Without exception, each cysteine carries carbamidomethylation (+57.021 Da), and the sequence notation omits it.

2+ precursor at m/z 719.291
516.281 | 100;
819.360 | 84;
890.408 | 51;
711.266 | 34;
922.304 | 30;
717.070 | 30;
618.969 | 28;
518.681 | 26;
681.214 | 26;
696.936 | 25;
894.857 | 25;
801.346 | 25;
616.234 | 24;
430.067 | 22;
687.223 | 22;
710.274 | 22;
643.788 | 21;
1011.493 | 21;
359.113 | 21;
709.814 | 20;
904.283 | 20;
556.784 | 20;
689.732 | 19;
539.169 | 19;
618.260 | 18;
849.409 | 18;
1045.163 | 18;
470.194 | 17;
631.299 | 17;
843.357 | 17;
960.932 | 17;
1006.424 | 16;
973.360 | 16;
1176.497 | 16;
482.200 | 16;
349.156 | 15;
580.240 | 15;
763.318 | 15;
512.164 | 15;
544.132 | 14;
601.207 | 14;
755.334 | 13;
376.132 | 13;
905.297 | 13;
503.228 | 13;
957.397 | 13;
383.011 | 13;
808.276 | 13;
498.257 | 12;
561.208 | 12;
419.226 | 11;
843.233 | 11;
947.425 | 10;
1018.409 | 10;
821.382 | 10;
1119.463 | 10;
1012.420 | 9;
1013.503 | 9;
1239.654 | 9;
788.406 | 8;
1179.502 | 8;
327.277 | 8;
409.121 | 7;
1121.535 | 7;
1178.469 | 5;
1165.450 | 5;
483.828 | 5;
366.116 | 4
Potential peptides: {"CTGGDGAMGDPGSAGK": "almost certain"}
Modified residues: only the fixed ones; Chemical formula: C54H88N18O24S2; Calculated monoisotopic mass: 1436.5660 Da; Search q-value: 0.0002; Species: Mus musculus; Order not fixed by the main ion series: C1-T2, M8-G9, G12-K16
What each peak is:
b4	376.132
y5	419.226
y6-H2O	498.257
y6	516.281
y14-NH3^2+	580.240
b7-H2O	601.207
y7	631.299
p-H2O^2+	710.274
y9-H2O	801.346
y9	819.360
y10	890.408
b10-H2O	904.283
b10	922.304
y11	947.425
y13	1119.463
y14	1176.497

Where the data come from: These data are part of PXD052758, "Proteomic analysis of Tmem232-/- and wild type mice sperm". Material from Mus musculus was analysed. Sample details: material: sperm from caudal epididymis; time: 8 weeks old; multiplexed genotypes: Tmem232 knockout and wild type. The digest was prepared with trypsin. Instrument used: timsTOF Pro. Processing: isotope clusters collapsed and converted to charge 1; other peaks left as measured.